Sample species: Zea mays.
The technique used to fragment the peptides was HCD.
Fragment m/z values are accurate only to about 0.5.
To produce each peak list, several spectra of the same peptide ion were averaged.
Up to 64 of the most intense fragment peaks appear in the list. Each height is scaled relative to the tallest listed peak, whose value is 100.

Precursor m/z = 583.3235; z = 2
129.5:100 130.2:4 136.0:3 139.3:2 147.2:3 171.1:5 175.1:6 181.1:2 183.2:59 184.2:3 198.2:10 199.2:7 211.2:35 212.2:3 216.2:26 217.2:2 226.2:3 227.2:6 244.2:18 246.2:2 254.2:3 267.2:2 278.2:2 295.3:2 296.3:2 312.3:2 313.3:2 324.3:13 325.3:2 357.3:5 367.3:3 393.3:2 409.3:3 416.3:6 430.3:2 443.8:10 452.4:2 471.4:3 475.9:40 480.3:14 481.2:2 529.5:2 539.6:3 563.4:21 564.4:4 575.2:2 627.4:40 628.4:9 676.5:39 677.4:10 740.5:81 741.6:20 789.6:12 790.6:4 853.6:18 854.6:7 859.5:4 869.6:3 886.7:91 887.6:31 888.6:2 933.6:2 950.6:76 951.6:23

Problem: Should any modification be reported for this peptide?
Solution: Yes, the following: oxidation on M8.

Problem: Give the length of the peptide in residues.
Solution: Length: 10 residues.

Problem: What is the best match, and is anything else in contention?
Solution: SKPILFSM(ox)AR
Confidence in the match: secure
Competing matches: nothing close

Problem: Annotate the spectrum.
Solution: 175.1 y1 +R, 246.2 y2 +A, 393.3 y3 +M(ox), 480.3 y4 +S, 627.4 y5 +F, 740.5 y6 +L, 853.6 y7 +I, 950.6 y8 +P, 475.9 y8^2, 216.2 b2 +SK, 313.3 b3 +P, 933.6 y8-NH3, 198.2 b2-H2O, 295.3 b3-H2O, 296.3 b3-NH3, 409.3 b4-NH3, 481.2 y4 iso1, 628.4 y5 iso1, 741.6 y6 iso1, 854.6 y7 iso1, 951.6 y8 iso1

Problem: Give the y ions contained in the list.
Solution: y1, y2, y3, y4, y5, y6, y7 and y8.

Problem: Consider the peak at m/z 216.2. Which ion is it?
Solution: m/z 216.2 is identified as b2, representing the first 2 residues (SK), charge 1+.